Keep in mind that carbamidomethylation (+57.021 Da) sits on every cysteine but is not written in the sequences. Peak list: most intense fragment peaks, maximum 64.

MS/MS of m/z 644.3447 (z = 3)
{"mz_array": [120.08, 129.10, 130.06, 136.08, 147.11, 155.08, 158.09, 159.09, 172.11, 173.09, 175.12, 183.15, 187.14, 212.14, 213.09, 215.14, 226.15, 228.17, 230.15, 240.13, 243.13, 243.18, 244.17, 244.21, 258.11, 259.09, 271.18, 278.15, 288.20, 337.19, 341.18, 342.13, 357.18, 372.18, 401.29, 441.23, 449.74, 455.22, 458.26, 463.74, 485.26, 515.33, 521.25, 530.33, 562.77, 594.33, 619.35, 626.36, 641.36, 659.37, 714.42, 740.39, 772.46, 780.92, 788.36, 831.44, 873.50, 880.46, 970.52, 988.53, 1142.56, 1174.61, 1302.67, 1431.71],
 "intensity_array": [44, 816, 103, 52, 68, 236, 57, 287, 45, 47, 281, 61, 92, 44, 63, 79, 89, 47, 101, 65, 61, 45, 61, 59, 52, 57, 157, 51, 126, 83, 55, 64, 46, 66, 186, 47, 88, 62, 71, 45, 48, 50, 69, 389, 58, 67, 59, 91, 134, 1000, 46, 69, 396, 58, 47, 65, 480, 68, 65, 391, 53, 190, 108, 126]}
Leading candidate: [Carbamyl]-KVTKEQWDTIEELIR, 0.99
Bond coverage: 13 of 14 | Species: Homo sapiens | Neutral mass: 1930.012 Da | Order not shown by the fragments: T3-K4
Marked peaks: 659.37 -> y5, 873.50 -> y7, 772.46 -> y6, 988.53 -> y8, 530.33 -> y4, 159.09 -> imm(W), 175.12 -> y1, 1174.61 -> y9, 401.29 -> y3, 271.18 -> b2, 641.36 -> y5-H2O, 1431.71 -> y11, 288.20 -> y2, 1302.67 -> y10, 230.15 -> int(TK), 187.14 -> int(TI-CO), 215.14 -> int(TI), 458.26 -> int(VTKE), 740.39 -> b6-NH3, 521.25 -> b8-NH3++, 880.46 -> y14++, 372.18 -> int(IEE), 970.52 -> y8-H2O, 243.13 -> int(IE), 259.09 -> int(EE), 158.09 -> y1-NH3, 258.11 -> int(EQ), 485.26 -> int(IEEL), 243.18 -> a2, 172.11 -> b1, 463.74 -> b7-NH3++, 212.14 -> int(TK-H2O)

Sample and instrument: Sample origin: Homo sapiens. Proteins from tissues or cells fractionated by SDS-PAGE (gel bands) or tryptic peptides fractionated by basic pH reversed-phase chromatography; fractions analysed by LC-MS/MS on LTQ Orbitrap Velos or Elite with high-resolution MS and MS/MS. Conditions of this sample: clinical group: histologically normal; time: fetal; material: ovary; extract: basic reversed-phase peptide fractionation; method: basic reversed-phase fractionation, LTQ Orbitrap Elite; fraction: 23. Proteins were digested with trypsin. Fragmented using HCD.